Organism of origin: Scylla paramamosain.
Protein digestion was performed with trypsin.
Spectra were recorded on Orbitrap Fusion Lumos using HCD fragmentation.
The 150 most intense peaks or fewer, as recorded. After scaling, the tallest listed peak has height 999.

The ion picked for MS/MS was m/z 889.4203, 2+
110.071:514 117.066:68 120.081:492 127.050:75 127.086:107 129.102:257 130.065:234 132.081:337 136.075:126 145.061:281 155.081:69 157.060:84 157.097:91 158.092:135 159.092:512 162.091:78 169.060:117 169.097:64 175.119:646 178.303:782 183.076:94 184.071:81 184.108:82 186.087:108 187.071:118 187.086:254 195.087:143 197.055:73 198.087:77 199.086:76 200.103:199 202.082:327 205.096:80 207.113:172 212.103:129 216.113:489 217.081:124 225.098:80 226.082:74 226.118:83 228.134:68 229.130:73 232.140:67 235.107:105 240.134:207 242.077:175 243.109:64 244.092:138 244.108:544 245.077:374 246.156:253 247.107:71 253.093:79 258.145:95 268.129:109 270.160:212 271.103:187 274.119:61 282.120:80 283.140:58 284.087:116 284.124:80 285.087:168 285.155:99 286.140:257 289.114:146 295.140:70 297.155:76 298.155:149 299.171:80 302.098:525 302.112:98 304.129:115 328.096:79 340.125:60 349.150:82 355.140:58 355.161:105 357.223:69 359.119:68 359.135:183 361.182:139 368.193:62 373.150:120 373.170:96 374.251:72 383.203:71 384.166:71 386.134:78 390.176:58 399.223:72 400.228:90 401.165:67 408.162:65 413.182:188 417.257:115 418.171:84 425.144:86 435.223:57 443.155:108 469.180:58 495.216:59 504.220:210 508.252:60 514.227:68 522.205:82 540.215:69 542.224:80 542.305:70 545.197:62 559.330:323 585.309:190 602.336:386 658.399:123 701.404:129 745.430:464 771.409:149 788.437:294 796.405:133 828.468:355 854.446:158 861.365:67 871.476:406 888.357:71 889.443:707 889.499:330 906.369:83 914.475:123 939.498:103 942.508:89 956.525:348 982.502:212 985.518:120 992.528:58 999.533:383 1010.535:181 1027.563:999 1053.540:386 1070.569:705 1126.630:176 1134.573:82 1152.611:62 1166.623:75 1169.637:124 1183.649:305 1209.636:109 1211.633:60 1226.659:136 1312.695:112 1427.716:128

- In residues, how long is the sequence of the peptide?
  It contains 16 residues.

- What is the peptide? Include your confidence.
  {"GWDEGVAQM[Oxidation]SVGQK[Carbamyl]AR": "90%"}

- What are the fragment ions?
  175.119 is y1 +R, 246.156 is y2 +A, 417.257 is y3 +K[Carbamyl], 602.336 is y5 +GQ, 701.404 is y6 +V, 788.437 is y7 +S, 1134.573 is y10 +AQM[Oxidation], 244.108 is b2 +GW, 359.135 is b3 +D, 545.197 is b5 +EG, 158.092 is y1-NH3, 229.130 is y2-NH3, 400.228 is y3-NH3, 585.309 is y5-NH3, 771.409 is y7-NH3, 871.476 is y8-CH4SO, 999.533 is y9-CH4SO, 1070.569 is y10-CH4SO, 1169.637 is y11-CH4SO, 1226.659 is y12-CH4SO, 216.113 is a2, 159.092 is imm(W)

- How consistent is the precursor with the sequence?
  The deviation from the calculated m/z of 889.4179 is +2.7 ppm.

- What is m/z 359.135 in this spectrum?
  That's b3 at m/z 359.135, in other words the first 3 residues (GWD), charge 1+.

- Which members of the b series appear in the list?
  b2, b3 and b5.

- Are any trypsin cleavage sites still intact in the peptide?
  Zero.